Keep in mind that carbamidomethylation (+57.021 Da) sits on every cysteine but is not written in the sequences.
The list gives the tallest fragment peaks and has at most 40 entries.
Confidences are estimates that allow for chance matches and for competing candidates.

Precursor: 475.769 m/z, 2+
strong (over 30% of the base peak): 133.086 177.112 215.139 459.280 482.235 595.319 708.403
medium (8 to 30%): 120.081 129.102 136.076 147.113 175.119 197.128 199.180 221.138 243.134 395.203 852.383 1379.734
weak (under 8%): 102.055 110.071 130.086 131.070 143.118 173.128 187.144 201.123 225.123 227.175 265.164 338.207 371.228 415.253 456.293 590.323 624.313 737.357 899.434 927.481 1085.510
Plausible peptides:
  EILISGYR (0.99)
Elemental formula: C43H71N11O13
Calculated monoisotopic mass: 949.5233 Da
Share of listed intensity explained: 51%
Backbone bonds with an ion: 5 of 7
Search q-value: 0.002
Order taken from the database: E1-I2, G6-Y7
Ion assignments:
ion	m/z
a1	102.055
Y immonium	136.076
int(IS-CO)	173.128
y1	175.119
int(IL-CO)	199.180
int(IS)	201.123
a2	215.139
b2-H2O	225.123
int(IL)	227.175
b2	243.134
b3-H2O	338.207
int(LISG)	371.228
y3	395.203
y4	482.235
y5	595.319
y6	708.403

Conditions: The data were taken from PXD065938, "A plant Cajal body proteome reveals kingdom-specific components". Sample from Nicotiana benthamiana. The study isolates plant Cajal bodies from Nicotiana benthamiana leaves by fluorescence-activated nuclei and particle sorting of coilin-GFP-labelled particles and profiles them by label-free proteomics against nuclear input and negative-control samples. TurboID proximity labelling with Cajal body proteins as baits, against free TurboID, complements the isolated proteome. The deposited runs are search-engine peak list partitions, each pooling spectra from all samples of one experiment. Experimental condition: material: leaf nuclear fractions and isolated Cajal bodies; extract: fluorescence-activated sorted nuclei and particles, crosslink reversed; method: label-free, Orbitrap Exploris 480, top20 HCD; pooled peak list. Enzyme: trypsin. The software merged each recognised isotope cluster into one peak at charge 1.